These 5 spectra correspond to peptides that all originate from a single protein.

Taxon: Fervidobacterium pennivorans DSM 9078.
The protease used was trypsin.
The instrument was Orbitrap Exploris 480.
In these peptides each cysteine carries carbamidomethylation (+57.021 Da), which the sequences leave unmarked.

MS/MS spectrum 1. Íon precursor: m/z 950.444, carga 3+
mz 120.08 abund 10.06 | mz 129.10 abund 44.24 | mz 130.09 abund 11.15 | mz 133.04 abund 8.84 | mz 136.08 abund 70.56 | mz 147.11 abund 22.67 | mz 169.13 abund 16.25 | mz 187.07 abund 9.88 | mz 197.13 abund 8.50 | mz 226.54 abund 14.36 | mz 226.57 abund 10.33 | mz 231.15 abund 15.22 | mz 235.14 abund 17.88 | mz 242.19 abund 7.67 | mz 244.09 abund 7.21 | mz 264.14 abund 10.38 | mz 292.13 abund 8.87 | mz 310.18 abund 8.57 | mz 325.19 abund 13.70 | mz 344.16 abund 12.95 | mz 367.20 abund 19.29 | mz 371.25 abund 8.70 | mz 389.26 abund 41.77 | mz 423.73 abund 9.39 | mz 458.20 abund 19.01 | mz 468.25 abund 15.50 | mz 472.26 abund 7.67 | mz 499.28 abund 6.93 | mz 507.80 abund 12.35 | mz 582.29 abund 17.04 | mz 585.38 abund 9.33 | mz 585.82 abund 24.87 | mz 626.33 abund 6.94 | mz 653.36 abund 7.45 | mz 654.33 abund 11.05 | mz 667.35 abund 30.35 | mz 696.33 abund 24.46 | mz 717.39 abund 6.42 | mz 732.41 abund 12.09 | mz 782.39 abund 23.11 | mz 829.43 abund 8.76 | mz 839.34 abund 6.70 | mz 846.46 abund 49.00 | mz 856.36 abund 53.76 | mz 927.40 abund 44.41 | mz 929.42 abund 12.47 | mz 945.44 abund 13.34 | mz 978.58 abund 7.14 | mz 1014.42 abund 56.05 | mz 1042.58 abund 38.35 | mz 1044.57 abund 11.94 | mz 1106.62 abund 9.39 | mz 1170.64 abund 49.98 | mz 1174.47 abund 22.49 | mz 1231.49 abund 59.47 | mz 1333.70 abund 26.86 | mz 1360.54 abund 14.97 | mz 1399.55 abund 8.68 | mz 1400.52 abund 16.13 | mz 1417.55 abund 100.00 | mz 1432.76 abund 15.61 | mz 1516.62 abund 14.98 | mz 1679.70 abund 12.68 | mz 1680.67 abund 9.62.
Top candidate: KLFPVM(+15.99)NPVQYVGEGCSACNNTGYK
ID confidence: 99%
Assignments:
mz 120.08 abund 10.06 [imm(F)] | mz 129.10 abund 44.24 [y1-H2O] | mz 130.09 abund 11.15 [y1-NH3] | mz 133.04 abund 8.84 [imm(C(cam))] | mz 136.08 abund 70.56 [imm(Y)] | mz 147.11 abund 22.67 [y1] | mz 169.13 abund 16.25 [internal PV-CO] | mz 187.07 abund 9.88 [internal GE] | mz 197.13 abund 8.50 [internal PV] | mz 226.54 abund 14.36 [n/a] | mz 226.57 abund 10.33 [n/a] | mz 231.15 abund 15.22 [n/a] | mz 235.14 abund 17.88 [b4-NH3^2] | mz 242.19 abund 7.67 [b2] | mz 244.09 abund 7.21 [internal GEG] | mz 264.14 abund 10.38 [internal QY-CO] | mz 292.13 abund 8.87 [internal QY] | mz 310.18 abund 8.57 [y2] | mz 325.19 abund 13.70 [internal PVQ] | mz 344.16 abund 12.95 [internal PVM(+15.99)] | mz 367.20 abund 19.29 [y3] | mz 371.25 abund 8.70 [b3-H2O] | mz 389.26 abund 41.77 [b3] | mz 423.73 abund 9.39 [b7^2] | mz 458.20 abund 19.01 [n/a] | mz 468.25 abund 15.50 [y4] | mz 472.26 abund 7.67 [b8^2] | mz 499.28 abund 6.93 [n/a] | mz 507.80 abund 12.35 [n/a] | mz 582.29 abund 17.04 [y5] | mz 585.38 abund 9.33 [b5] | mz 585.82 abund 24.87 [b10^2] | mz 626.33 abund 6.94 [n/a] | mz 653.36 abund 7.45 [n/a] | mz 654.33 abund 11.05 [n/a] | mz 667.35 abund 30.35 [b11^2] | mz 696.33 abund 24.46 [y6] | mz 717.39 abund 6.42 [n/a] | mz 732.41 abund 12.09 [b6] | mz 782.39 abund 23.11 [n/a] | mz 829.43 abund 8.76 [b7-NH3] | mz 839.34 abund 6.70 [y7-NH3] | mz 846.46 abund 49.00 [b7] | mz 856.36 abund 53.76 [y7] | mz 927.40 abund 44.41 [y8] | mz 929.42 abund 12.47 [n/a] | mz 945.44 abund 13.34 [n/a] | mz 978.58 abund 7.14 [b9-CH4SO] | mz 1014.42 abund 56.05 [y9] | mz 1042.58 abund 38.35 [b9] | mz 1044.57 abund 11.94 [n/a] | mz 1106.62 abund 9.39 [n/a] | mz 1170.64 abund 49.98 [b10] | mz 1174.47 abund 22.49 [y10] | mz 1231.49 abund 59.47 [y11] | mz 1333.70 abund 26.86 [b11] | mz 1360.54 abund 14.97 [y12] | mz 1399.55 abund 8.68 [y13-H2O] | mz 1400.52 abund 16.13 [y13-NH3] | mz 1417.55 abund 100.00 [y13] | mz 1432.76 abund 15.61 [b12] | mz 1516.62 abund 14.98 [y14] | mz 1679.70 abund 12.68 [y15] | mz 1680.67 abund 9.62 [n/a].

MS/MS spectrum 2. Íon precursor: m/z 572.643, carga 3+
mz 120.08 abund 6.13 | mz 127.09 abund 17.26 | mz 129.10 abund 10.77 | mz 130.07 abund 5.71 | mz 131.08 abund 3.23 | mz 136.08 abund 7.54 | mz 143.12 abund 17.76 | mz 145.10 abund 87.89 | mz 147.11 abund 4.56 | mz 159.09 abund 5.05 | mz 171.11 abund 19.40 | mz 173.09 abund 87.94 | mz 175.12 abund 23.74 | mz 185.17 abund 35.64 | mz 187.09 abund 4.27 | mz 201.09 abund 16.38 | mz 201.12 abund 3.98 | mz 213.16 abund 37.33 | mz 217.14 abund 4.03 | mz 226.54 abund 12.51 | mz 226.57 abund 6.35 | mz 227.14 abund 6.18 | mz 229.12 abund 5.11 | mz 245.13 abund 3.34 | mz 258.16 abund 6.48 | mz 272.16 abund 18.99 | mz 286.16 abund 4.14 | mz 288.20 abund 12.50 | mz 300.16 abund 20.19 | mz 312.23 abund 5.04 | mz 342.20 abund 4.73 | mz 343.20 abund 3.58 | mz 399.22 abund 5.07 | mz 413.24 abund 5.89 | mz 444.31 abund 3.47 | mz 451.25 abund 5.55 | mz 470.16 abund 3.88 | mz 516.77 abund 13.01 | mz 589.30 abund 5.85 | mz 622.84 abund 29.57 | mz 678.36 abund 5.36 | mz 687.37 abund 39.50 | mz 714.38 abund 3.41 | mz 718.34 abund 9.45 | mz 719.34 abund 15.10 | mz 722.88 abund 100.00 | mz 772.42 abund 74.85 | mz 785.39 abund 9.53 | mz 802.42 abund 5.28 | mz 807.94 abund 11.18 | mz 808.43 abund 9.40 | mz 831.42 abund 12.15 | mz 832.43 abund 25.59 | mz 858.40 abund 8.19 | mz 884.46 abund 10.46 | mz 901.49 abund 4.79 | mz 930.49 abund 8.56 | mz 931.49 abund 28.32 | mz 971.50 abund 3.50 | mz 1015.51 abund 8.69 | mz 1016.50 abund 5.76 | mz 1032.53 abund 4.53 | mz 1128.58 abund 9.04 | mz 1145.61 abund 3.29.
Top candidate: TAVAEVLMVNDEIRR
ID confidence: 99%
Assignments:
mz 120.08 abund 6.13 [n/a] | mz 127.09 abund 17.26 [n/a] | mz 129.10 abund 10.77 [n/a] | mz 130.07 abund 5.71 [n/a] | mz 131.08 abund 3.23 [n/a] | mz 136.08 abund 7.54 [n/a] | mz 143.12 abund 17.76 [internal AV-CO] | mz 145.10 abund 87.89 [a2] | mz 147.11 abund 4.56 [n/a] | mz 159.09 abund 5.05 [n/a] | mz 171.11 abund 19.40 [internal AV] | mz 173.09 abund 87.94 [b2] | mz 175.12 abund 23.74 [y1] | mz 185.17 abund 35.64 [n/a] | mz 187.09 abund 4.27 [n/a] | mz 201.09 abund 16.38 [internal AE] | mz 201.12 abund 3.98 [internal EV-CO] | mz 213.16 abund 37.33 [n/a] | mz 217.14 abund 4.03 [internal LM-CO] | mz 226.54 abund 12.51 [n/a] | mz 226.57 abund 6.35 [n/a] | mz 227.14 abund 6.18 [n/a] | mz 229.12 abund 5.11 [internal EV] | mz 245.13 abund 3.34 [internal LM] | mz 258.16 abund 6.48 [n/a] | mz 272.16 abund 18.99 [b3] | mz 286.16 abund 4.14 [n/a] | mz 288.20 abund 12.50 [n/a] | mz 300.16 abund 20.19 [internal VAE] | mz 312.23 abund 5.04 [n/a] | mz 342.20 abund 4.73 [internal EVL] | mz 343.20 abund 3.58 [b4] | mz 399.22 abund 5.07 [internal VAEV] | mz 413.24 abund 5.89 [internal AEVL] | mz 444.31 abund 3.47 [y3] | mz 451.25 abund 5.55 [y7^2] | mz 470.16 abund 3.88 [n/a] | mz 516.77 abund 13.01 [y8^2] | mz 589.30 abund 5.85 [n/a] | mz 622.84 abund 29.57 [y10^2] | mz 678.36 abund 5.36 [y11-H2O^2] | mz 687.37 abund 39.50 [y11^2] | mz 714.38 abund 3.41 [n/a] | mz 718.34 abund 9.45 [n/a] | mz 719.34 abund 15.10 [n/a] | mz 722.88 abund 100.00 [y12^2] | mz 772.42 abund 74.85 [y13^2] | mz 785.39 abund 9.53 [y6-NH3] | mz 802.42 abund 5.28 [y6] | mz 807.94 abund 11.18 [y14^2] | mz 808.43 abund 9.40 [n/a] | mz 831.42 abund 12.15 [n/a] | mz 832.43 abund 25.59 [n/a] | mz 858.40 abund 8.19 [n/a] | mz 884.46 abund 10.46 [y7-NH3] | mz 901.49 abund 4.79 [y7] | mz 930.49 abund 8.56 [n/a] | mz 931.49 abund 28.32 [n/a] | mz 971.50 abund 3.50 [n/a] | mz 1015.51 abund 8.69 [y8-NH3] | mz 1016.50 abund 5.76 [n/a] | mz 1032.53 abund 4.53 [y8] | mz 1128.58 abund 9.04 [y9-NH3] | mz 1145.61 abund 3.29 [y9].
Looks chimeric with: VLVLEADDLR/2 at m/z 571.83, with b2 213.16, y2 288.20, b3 312.23, y5 589.30, y6 718.34, y7 831.42, y8 930.49

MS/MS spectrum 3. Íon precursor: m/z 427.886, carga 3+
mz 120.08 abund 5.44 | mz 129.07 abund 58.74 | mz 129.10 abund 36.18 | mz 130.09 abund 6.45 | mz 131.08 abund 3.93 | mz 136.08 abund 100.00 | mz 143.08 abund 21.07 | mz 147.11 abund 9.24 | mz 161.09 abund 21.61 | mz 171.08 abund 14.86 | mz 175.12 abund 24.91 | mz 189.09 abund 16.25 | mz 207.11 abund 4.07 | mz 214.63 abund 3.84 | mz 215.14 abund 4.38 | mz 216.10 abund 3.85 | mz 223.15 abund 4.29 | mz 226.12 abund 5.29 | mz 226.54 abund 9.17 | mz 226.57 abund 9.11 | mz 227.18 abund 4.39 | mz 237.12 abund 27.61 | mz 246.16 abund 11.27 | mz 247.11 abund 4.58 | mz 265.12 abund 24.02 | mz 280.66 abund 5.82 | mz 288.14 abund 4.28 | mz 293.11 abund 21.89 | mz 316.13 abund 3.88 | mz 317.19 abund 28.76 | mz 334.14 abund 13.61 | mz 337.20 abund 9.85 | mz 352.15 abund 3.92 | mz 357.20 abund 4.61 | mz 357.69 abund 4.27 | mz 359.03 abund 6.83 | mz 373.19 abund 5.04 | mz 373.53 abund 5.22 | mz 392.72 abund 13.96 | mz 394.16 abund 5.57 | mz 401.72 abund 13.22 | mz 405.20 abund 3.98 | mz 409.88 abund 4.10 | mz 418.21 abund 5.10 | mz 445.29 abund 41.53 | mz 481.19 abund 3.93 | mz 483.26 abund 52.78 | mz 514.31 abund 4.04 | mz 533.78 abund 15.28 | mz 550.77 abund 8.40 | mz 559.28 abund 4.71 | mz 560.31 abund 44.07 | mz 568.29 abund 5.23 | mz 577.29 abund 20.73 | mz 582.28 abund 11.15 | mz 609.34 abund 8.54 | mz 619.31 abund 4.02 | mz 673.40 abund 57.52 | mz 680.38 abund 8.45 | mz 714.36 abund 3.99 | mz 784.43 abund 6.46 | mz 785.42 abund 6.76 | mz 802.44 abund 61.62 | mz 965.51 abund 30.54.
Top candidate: GASTYELDKAAR
ID confidence: 99%
Assignments:
mz 120.08 abund 5.44 [n/a] | mz 129.07 abund 58.74 [b2] | mz 129.10 abund 36.18 [n/a] | mz 130.09 abund 6.45 [n/a] | mz 131.08 abund 3.93 [n/a] | mz 136.08 abund 100.00 [imm(Y)] | mz 143.08 abund 21.07 [internal AA] | mz 147.11 abund 9.24 [n/a] | mz 161.09 abund 21.61 [internal ST-CO] | mz 171.08 abund 14.86 [internal ST-H2O] | mz 175.12 abund 24.91 [y1] | mz 189.09 abund 16.25 [internal ST] | mz 207.11 abund 4.07 [n/a] | mz 214.63 abund 3.84 [y4-NH3^2] | mz 215.14 abund 4.38 [n/a] | mz 216.10 abund 3.85 [b3] | mz 223.15 abund 4.29 [y4^2] | mz 226.12 abund 5.29 [n/a] | mz 226.54 abund 9.17 [n/a] | mz 226.57 abund 9.11 [n/a] | mz 227.18 abund 4.39 [n/a] | mz 237.12 abund 27.61 [internal TY-CO] | mz 246.16 abund 11.27 [y2] | mz 247.11 abund 4.58 [internal TY-H2O] | mz 265.12 abund 24.02 [internal TY] | mz 280.66 abund 5.82 [y5^2] | mz 288.14 abund 4.28 [n/a] | mz 293.11 abund 21.89 [internal YE] | mz 316.13 abund 3.88 [n/a] | mz 317.19 abund 28.76 [y3] | mz 334.14 abund 13.61 [internal STY-H2O] | mz 337.20 abund 9.85 [y6^2] | mz 352.15 abund 3.92 [internal STY] | mz 357.20 abund 4.61 [n/a] | mz 357.69 abund 4.27 [n/a] | mz 359.03 abund 6.83 [n/a] | mz 373.19 abund 5.04 [n/a] | mz 373.53 abund 5.22 [n/a] | mz 392.72 abund 13.96 [y7-H2O^2] | mz 394.16 abund 5.57 [internal TYE] | mz 401.72 abund 13.22 [y7^2] | mz 405.20 abund 3.98 [n/a] | mz 409.88 abund 4.10 [n/a] | mz 418.21 abund 5.10 [n/a] | mz 445.29 abund 41.53 [y4] | mz 481.19 abund 3.93 [internal STYE] | mz 483.26 abund 52.78 [y8^2] | mz 514.31 abund 4.04 [n/a] | mz 533.78 abund 15.28 [y9^2] | mz 550.77 abund 8.40 [n/a] | mz 559.28 abund 4.71 [n/a] | mz 560.31 abund 44.07 [y5] | mz 568.29 abund 5.23 [y10-H2O^2] | mz 577.29 abund 20.73 [y10^2] | mz 582.28 abund 11.15 [n/a] | mz 609.34 abund 8.54 [n/a] | mz 619.31 abund 4.02 [n/a] | mz 673.40 abund 57.52 [y6] | mz 680.38 abund 8.45 [n/a] | mz 714.36 abund 3.99 [n/a] | mz 784.43 abund 6.46 [y7-H2O] | mz 785.42 abund 6.76 [y7-NH3] | mz 802.44 abund 61.62 [y7] | mz 965.51 abund 30.54 [y8].

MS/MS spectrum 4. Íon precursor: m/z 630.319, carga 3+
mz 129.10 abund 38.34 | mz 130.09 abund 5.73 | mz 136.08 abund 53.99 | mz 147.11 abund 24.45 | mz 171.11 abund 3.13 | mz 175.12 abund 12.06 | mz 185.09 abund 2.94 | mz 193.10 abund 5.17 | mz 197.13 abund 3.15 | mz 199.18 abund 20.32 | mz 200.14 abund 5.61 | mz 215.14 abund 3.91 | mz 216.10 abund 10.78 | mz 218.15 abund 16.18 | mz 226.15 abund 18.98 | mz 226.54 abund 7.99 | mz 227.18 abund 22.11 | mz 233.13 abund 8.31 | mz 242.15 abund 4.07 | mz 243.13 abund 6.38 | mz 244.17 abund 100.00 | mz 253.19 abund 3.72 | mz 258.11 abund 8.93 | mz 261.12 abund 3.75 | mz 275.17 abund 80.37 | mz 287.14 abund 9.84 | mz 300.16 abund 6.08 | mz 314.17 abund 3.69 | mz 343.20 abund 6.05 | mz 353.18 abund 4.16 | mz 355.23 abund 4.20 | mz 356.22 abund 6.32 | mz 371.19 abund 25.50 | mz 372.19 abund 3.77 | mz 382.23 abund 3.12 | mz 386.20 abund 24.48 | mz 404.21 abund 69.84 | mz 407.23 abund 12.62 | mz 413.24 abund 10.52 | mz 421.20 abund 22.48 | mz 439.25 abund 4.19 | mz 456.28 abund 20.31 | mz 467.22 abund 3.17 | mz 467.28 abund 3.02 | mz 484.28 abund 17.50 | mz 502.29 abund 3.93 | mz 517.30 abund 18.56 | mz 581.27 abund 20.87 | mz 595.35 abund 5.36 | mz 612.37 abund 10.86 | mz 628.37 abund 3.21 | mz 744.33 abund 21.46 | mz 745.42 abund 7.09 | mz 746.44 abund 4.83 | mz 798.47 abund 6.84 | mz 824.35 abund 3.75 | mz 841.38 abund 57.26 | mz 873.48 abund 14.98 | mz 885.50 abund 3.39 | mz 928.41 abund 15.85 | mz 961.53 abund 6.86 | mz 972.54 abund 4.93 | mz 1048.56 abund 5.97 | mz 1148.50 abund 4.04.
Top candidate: KKLEELGYSPYNYER
ID confidence: 99%
Assignments:
mz 129.10 abund 38.34 [b2^2] | mz 130.09 abund 5.73 [n/a] | mz 136.08 abund 53.99 [imm(Y)] | mz 147.11 abund 24.45 [n/a] | mz 171.11 abund 3.13 [n/a] | mz 175.12 abund 12.06 [y1] | mz 185.09 abund 2.94 [n/a] | mz 193.10 abund 5.17 [n/a] | mz 197.13 abund 3.15 [n/a] | mz 199.18 abund 20.32 [n/a] | mz 200.14 abund 5.61 [n/a] | mz 215.14 abund 3.91 [n/a] | mz 216.10 abund 10.78 [n/a] | mz 218.15 abund 16.18 [n/a] | mz 226.15 abund 18.98 [n/a] | mz 226.54 abund 7.99 [n/a] | mz 227.18 abund 22.11 [n/a] | mz 233.13 abund 8.31 [n/a] | mz 242.15 abund 4.07 [n/a] | mz 243.13 abund 6.38 [n/a] | mz 244.17 abund 100.00 [n/a] | mz 253.19 abund 3.72 [n/a] | mz 258.11 abund 8.93 [n/a] | mz 261.12 abund 3.75 [n/a] | mz 275.17 abund 80.37 [n/a] | mz 287.14 abund 9.84 [y2-NH3] | mz 300.16 abund 6.08 [internal ELG] | mz 314.17 abund 3.69 [n/a] | mz 343.20 abund 6.05 [n/a] | mz 353.18 abund 4.16 [n/a] | mz 355.23 abund 4.20 [n/a] | mz 356.22 abund 6.32 [n/a] | mz 371.19 abund 25.50 [n/a] | mz 372.19 abund 3.77 [n/a] | mz 382.23 abund 3.12 [n/a] | mz 386.20 abund 24.48 [n/a] | mz 404.21 abund 69.84 [n/a] | mz 407.23 abund 12.62 [n/a] | mz 413.24 abund 10.52 [n/a] | mz 421.20 abund 22.48 [y6^2] | mz 439.25 abund 4.19 [n/a] | mz 456.28 abund 20.31 [n/a] | mz 467.22 abund 3.17 [y3] | mz 467.28 abund 3.02 [n/a] | mz 484.28 abund 17.50 [n/a] | mz 502.29 abund 3.93 [n/a] | mz 517.30 abund 18.56 [n/a] | mz 581.27 abund 20.87 [y4] | mz 595.35 abund 5.36 [n/a] | mz 612.37 abund 10.86 [n/a] | mz 628.37 abund 3.21 [b5] | mz 744.33 abund 21.46 [y5] | mz 745.42 abund 7.09 [n/a] | mz 746.44 abund 4.83 [n/a] | mz 798.47 abund 6.84 [b7] | mz 824.35 abund 3.75 [y6-NH3] | mz 841.38 abund 57.26 [y6] | mz 873.48 abund 14.98 [n/a] | mz 885.50 abund 3.39 [n/a] | mz 928.41 abund 15.85 [y7] | mz 961.53 abund 6.86 [b8] | mz 972.54 abund 4.93 [n/a] | mz 1048.56 abund 5.97 [b9] | mz 1148.50 abund 4.04 [y9].

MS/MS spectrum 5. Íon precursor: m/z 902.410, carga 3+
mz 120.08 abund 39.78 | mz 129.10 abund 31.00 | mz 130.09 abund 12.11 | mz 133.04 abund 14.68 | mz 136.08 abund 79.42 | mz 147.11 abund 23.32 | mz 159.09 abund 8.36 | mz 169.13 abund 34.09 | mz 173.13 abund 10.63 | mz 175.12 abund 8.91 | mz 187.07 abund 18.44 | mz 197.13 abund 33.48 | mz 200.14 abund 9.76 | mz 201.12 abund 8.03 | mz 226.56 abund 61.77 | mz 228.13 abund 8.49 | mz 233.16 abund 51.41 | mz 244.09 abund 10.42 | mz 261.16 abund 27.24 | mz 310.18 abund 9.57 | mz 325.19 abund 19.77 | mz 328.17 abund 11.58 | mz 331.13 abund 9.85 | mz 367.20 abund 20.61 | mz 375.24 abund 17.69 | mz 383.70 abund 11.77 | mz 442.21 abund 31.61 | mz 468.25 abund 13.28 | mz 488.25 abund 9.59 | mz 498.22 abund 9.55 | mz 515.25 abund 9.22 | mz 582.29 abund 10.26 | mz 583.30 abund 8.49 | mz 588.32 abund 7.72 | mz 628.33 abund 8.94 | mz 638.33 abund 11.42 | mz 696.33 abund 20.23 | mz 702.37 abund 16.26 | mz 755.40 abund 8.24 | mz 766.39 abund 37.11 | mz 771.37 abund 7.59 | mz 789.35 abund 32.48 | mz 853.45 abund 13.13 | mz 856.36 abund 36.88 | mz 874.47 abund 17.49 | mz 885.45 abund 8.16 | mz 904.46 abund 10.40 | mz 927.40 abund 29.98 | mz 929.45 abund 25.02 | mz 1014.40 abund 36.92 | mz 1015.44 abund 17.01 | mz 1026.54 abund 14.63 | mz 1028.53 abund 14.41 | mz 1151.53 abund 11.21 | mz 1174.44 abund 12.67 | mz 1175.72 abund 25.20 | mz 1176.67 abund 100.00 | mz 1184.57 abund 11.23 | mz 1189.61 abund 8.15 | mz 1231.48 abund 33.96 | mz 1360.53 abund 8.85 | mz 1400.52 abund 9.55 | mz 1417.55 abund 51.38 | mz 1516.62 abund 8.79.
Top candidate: LFPVMNPVQYVGEGCSACNNTGYK
ID confidence: 99%
Assignments:
mz 120.08 abund 39.78 [imm(F)] | mz 129.10 abund 31.00 [y1-H2O] | mz 130.09 abund 12.11 [y1-NH3] | mz 133.04 abund 14.68 [imm(C(cam))] | mz 136.08 abund 79.42 [imm(Y)] | mz 147.11 abund 23.32 [y1] | mz 159.09 abund 8.36 [n/a] | mz 169.13 abund 34.09 [internal PV-CO] | mz 173.13 abund 10.63 [n/a] | mz 175.12 abund 8.91 [n/a] | mz 187.07 abund 18.44 [internal GE] | mz 197.13 abund 33.48 [internal PV] | mz 200.14 abund 9.76 [internal VQ-CO] | mz 201.12 abund 8.03 [n/a] | mz 226.56 abund 61.77 [n/a] | mz 228.13 abund 8.49 [internal VQ] | mz 233.16 abund 51.41 [a2] | mz 244.09 abund 10.42 [internal GEG] | mz 261.16 abund 27.24 [b2] | mz 310.18 abund 9.57 [y2] | mz 325.19 abund 19.77 [internal PVQ] | mz 328.17 abund 11.58 [internal PVM] | mz 331.13 abund 9.85 [n/a] | mz 367.20 abund 20.61 [y3] | mz 375.24 abund 17.69 [n/a] | mz 383.70 abund 11.77 [n/a] | mz 442.21 abund 31.61 [internal PVMN] | mz 468.25 abund 13.28 [y4] | mz 488.25 abund 9.59 [internal PVQY] | mz 498.22 abund 9.55 [n/a] | mz 515.25 abund 9.22 [n/a] | mz 582.29 abund 10.26 [y5] | mz 583.30 abund 8.49 [n/a] | mz 588.32 abund 7.72 [b5] | mz 628.33 abund 8.94 [n/a] | mz 638.33 abund 11.42 [internal PVMNPV] | mz 696.33 abund 20.23 [y6] | mz 702.37 abund 16.26 [b6] | mz 755.40 abund 8.24 [n/a] | mz 766.39 abund 37.11 [n/a] | mz 771.37 abund 7.59 [n/a] | mz 789.35 abund 32.48 [n/a] | mz 853.45 abund 13.13 [n/a] | mz 856.36 abund 36.88 [y7] | mz 874.47 abund 17.49 [n/a] | mz 885.45 abund 8.16 [n/a] | mz 904.46 abund 10.40 [n/a] | mz 927.40 abund 29.98 [y8] | mz 929.45 abund 25.02 [n/a] | mz 1014.40 abund 36.92 [n/a] | mz 1015.44 abund 17.01 [n/a] | mz 1026.54 abund 14.63 [b9] | mz 1028.53 abund 14.41 [n/a] | mz 1151.53 abund 11.21 [n/a] | mz 1174.44 abund 12.67 [n/a] | mz 1175.72 abund 25.20 [n/a] | mz 1176.67 abund 100.00 [n/a] | mz 1184.57 abund 11.23 [n/a] | mz 1189.61 abund 8.15 [b10] | mz 1231.48 abund 33.96 [y11] | mz 1360.53 abund 8.85 [y12] | mz 1400.52 abund 9.55 [y13-NH3] | mz 1417.55 abund 51.38 [y13] | mz 1516.62 abund 8.79 [y14].

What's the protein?
Type II secretory pathway, ATPase PulE/Tfp pilus assembly pathway, ATPase PilB (Ferpe_0377, H9UAH4).

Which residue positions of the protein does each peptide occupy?
KKLEELGYSPYNYER (286-300), KLFPVMNPVQYVGEGCSACNNTGYK (468-492), LFPVMNPVQYVGEGCSACNNTGYK (469-492), TAVAEVLMVNDEIRR (495-509), GASTYELDKAAR (514-525).

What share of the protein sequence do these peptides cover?
67 of 562 residues; coverage 12%.